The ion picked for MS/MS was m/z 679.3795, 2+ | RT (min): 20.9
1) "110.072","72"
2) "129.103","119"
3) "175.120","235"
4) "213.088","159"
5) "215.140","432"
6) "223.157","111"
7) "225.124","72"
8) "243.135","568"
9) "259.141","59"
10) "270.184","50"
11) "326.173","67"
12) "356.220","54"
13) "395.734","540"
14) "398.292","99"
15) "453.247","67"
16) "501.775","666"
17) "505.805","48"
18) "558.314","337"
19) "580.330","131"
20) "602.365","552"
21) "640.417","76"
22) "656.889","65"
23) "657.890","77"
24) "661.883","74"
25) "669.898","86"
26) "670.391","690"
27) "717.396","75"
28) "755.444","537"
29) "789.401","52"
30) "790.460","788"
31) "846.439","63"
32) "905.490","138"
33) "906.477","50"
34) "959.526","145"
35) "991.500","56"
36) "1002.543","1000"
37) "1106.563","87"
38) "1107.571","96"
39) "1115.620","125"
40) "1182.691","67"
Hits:
1. EILPDPIYKNR [firm, 99%]
Mods: none | Formula: C62H100N16O18 | Precursor mass error: +3.2 ppm | Share of listed intensity explained: 60% | Cleavages seen: 5 of 10 | Protein's organism: Acididesulfobacillus acetoxydans | Measured neutral mass: 1356.744 Da
Identified fragments:
mz,ion
175.120,y1
213.088,int(PD)
215.140,a2
225.124,b2-H2O
243.135,b2
326.173,int(LPD)
356.220,b3
395.734,y6^2
453.247,y7^2
501.775,y8^2
558.314,y9^2
790.460,y6
905.490,y7
1002.543,y8
1115.620,y9
Further peaks fit a co-eluting peptide: KLRIEDALAATR (2+, m/z 678.90): b3 398.292, y6 602.365, b5 640.417, y7 717.396, b6 755.444, y8 846.439, y9 959.526, b11 1182.691

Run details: The sample material stems from Acididesulfobacillus acetoxydans. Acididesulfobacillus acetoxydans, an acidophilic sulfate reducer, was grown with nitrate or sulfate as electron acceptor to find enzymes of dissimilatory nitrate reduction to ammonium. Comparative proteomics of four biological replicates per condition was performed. Sample conditions: strain: DSM 29876; material: cells; medium: anoxic basal medium with glycerol and yeast extract; time: mid-exponential phase; treatment: sulfate as electron acceptor (20 mM sulfate). Proteins were subjected to digestion with trypsin. Instrument: Orbitrap Exploris 480 (fragmentation by HCD).